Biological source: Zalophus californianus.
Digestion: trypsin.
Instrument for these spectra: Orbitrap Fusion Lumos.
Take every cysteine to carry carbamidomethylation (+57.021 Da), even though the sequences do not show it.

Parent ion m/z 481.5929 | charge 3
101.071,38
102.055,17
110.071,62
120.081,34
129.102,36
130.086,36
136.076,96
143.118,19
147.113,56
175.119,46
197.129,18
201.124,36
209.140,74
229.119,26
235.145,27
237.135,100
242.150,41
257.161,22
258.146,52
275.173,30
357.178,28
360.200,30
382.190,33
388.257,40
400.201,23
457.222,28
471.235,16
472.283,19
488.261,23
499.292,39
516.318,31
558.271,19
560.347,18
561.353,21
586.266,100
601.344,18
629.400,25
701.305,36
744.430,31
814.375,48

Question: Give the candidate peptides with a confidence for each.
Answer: HVYGELDLQIQK, almost certain

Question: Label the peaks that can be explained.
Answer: b5 = 586.27, b2 = 237.14, Imm-Y = 136.08, a2 = 209.14, Imm-H = 110.07, y1 = 147.11, y2-NH3 = 258.15, b7 = 814.38, LQ internal = 242.15, y3 = 388.26, y4-NH3 = 499.29, Imm-Q = 101.07, LD-CO internal = 201.12, y1-H2O = 129.10, y1-NH3 = 130.09, b3-H2O = 382.19, y4 = 516.32, y6 = 744.43, y2 = 275.17, b4 = 457.22, DLQ internal = 357.18, LD internal = 229.12, y5 = 629.40, b3 = 400.20, y2-H2O = 257.16, a5 = 558.27, Imm-E = 102.06

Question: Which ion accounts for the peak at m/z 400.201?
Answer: The ion b3 gives the peak at m/z 400.201; it corresponds to the first 3 residues (HVY), charge 1+.